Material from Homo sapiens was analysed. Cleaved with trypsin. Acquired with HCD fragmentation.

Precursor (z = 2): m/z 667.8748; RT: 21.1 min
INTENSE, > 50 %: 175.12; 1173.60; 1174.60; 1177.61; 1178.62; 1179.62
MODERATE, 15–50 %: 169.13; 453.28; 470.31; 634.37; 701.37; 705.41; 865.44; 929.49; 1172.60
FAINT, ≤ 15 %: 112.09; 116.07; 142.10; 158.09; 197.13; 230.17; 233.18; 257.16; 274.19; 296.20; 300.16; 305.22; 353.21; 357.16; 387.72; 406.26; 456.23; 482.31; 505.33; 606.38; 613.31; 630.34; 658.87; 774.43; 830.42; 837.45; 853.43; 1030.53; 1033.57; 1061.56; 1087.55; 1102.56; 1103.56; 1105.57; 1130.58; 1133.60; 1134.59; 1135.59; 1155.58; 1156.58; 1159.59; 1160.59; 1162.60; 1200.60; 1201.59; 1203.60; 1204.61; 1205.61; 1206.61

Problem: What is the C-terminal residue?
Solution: Arginine [R].

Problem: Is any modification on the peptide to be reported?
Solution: Yes, the peptide bears a TMTpro tag on the N-terminus and carbamidomethylation on C5.

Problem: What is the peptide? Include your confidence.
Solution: [+304.2071]-TVEAC[+57.0215]PVVR 99%

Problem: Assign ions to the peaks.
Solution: 175.12 y1, 701.37 y6, 865.44 b5, 634.37 b3, 705.41 b4, 470.31 y4, 453.28 y4-NH3, 929.49 y8, 406.26 b1, 830.42 y7, 505.33 b2, 257.16 y2-NH3, 357.16 int C[+57.0215]PV, 837.45 a5, 1061.56 b7, 630.34 y5, 613.31 y5-NH3, 274.19 y2, 158.09 y1-NH3, 305.22 tag ion, 112.09 R-NH3 immonium, 296.20 int PVV, 606.38 a3, 658.87 parent-H2O^2+, 1033.57 a7, 456.23 int C[+57.0215]PVV, 300.16 int VEA

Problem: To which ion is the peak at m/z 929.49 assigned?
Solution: m/z 929.49: y8, the last 8 residues (VEACPVVR), charge 1+.

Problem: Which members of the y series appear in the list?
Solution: y1, y2, y4, y5, y6, y7 and y8.

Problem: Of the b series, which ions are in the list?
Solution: b1, b2, b3, b4, b5 and b7.